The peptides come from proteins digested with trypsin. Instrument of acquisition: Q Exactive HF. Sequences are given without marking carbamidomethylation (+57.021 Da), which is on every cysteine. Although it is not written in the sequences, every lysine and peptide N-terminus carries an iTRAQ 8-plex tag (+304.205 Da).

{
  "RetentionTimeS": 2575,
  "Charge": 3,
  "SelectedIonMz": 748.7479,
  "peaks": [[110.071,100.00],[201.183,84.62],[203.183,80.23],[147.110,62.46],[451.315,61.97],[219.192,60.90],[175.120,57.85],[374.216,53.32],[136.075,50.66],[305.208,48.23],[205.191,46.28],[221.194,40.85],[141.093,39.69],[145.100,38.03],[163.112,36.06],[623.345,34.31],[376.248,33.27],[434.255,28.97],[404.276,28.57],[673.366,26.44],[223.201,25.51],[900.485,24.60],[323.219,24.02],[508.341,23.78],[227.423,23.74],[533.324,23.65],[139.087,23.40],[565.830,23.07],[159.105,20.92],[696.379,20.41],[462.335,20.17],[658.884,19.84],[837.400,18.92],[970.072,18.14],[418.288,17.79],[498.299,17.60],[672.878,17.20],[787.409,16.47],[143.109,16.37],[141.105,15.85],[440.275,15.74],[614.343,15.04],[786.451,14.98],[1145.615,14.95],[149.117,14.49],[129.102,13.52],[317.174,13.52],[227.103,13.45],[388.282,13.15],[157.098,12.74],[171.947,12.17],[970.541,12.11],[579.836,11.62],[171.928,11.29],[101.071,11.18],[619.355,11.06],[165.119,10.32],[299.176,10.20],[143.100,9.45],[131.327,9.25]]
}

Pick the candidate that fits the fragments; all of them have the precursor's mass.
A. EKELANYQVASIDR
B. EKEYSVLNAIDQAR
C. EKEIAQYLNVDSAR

The answer is EKEYSVLNAIDQAR, option B.

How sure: confident
Interpreted peaks: 101.071 (Imm-Q), 136.075 (Imm-Y), 175.120 (y1), 374.216 (y3), 434.255 (b1), 498.299 (b3 2+), 579.836 (b4 2+), 614.343 (b5-H2O 2+), 623.345 (b5 2+), 672.878 (b6 2+), 673.366 (y6), 786.451 (b8 2+), 787.409 (y7), 900.485 (y8)